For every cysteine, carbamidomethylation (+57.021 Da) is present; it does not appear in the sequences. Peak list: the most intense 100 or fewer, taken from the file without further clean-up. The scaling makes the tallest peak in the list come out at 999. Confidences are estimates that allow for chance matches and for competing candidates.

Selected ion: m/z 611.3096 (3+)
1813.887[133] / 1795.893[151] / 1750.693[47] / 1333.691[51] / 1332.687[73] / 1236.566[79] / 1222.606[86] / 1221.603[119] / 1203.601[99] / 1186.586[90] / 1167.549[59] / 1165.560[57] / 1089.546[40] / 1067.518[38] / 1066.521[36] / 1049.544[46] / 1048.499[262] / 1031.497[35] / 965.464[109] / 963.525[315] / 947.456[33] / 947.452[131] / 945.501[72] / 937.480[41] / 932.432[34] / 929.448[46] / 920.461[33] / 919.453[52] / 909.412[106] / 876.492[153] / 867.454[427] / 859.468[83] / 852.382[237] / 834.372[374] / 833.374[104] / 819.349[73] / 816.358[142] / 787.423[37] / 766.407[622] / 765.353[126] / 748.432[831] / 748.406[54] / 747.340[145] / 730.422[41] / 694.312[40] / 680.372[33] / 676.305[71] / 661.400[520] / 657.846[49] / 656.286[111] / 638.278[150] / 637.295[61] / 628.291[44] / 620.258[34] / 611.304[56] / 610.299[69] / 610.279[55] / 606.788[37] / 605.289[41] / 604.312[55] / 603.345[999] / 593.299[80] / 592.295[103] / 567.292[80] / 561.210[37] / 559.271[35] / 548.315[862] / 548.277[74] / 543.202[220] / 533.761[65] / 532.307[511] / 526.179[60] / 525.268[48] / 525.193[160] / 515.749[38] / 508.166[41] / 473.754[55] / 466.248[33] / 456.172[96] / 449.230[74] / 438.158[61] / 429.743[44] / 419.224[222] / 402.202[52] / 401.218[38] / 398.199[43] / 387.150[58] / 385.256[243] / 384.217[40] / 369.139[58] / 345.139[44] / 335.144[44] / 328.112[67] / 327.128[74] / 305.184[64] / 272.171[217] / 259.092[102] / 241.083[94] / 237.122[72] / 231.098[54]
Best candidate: EEQIHGASLTYAINTGK (firm)
Modified residues: none
Chemical formula: C79H126N22O28
Precursor mass error: -2.3 ppm
Share of listed intensity explained: 39%
Bond coverage: 13 of 16
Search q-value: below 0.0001
Protein: Serine/threonine-protein kinase ENV7 (ENV7, Q12003)
Position in protein: 305-321
Measured neutral mass: 1830.907 Da
Residues the ladder does not order: T15-K17
Peak labels: {"305.184": "y(3)", "419.224": "y(4)", "532.307": "y(5)", "603.345": "y(6)", "766.407": "y(7)", "867.454": "y(8)", "1332.687": "y(13)", "787.423": "y(15)++", "259.092": "b(2)", "387.150": "b(3)", "637.295": "b(5)", "694.312": "b(6)", "765.353": "b(7)", "852.382": "b(8)", "965.464": "b(9)", "1066.521": "b(10)", "533.761": "b(10)++", "657.846": "y(13)-H2O++", "241.083": "b(2)-H2O", "369.139": "b(3)-H2O", "676.305": "b(6)-H2O", "747.340": "b(7)-H2O", "834.372": "b(8)-H2O", "947.456": "b(9)-H2O", "1048.499": "b(10)-H2O", "231.098": "a(2)", "1067.518": "b(10) isotope", "1333.691": "y(13) isotope"}

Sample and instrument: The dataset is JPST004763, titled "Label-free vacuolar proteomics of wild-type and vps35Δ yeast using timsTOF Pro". The biological source of the sample is Saccharomyces cerevisiae. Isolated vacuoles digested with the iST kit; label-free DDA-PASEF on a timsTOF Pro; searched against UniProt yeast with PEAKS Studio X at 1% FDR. Sample conditions: strain: BY4741; material: isolated vacuoles; genotype: vps35 deletion; time: stationary phase. Protease: trypsin. The instrument was timsTOF Pro.